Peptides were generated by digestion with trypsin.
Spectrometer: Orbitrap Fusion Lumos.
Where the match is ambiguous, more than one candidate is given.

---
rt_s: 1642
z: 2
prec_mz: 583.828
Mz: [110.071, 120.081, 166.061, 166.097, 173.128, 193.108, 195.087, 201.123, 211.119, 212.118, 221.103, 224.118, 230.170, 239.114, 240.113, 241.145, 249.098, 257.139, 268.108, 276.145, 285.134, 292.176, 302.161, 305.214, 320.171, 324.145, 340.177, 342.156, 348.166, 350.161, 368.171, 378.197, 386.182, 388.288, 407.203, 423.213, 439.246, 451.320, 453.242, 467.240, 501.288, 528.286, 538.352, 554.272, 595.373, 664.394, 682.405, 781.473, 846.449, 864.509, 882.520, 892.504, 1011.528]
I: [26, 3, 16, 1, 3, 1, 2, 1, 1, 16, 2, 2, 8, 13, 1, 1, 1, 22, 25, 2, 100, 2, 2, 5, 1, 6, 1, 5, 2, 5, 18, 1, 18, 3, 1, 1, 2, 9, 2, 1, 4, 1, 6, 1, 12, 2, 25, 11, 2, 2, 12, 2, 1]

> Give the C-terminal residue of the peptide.
Lysine, symbol K.

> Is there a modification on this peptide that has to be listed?
Yes, it carries a TMTpro tag on K8.

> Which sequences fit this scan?
#1 FHTVSGSK(tmtpro)	very strong

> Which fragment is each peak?
285.134	b2
110.071	H immonium
682.405	y4
257.139	a2
368.171	b3-H2O
386.182	b3
239.114	int. HT
882.520	y6
595.373	y3
781.473	y5
451.320	y1
538.352	y2
305.214	cleaved tag
501.288	y7-H2O++
173.128	int. TV-CO
120.081	F immonium
864.509	y6-H2O
664.394	y4-H2O
221.103	int. HT-H2O
467.240	b4-H2O
554.272	b5-H2O
201.123	int. TV
211.119	int. HT-CO

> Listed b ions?
b2 and b3.

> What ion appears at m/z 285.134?
m/z 285.134 represents b2, namely the first 2 residues (FH), charge 1+.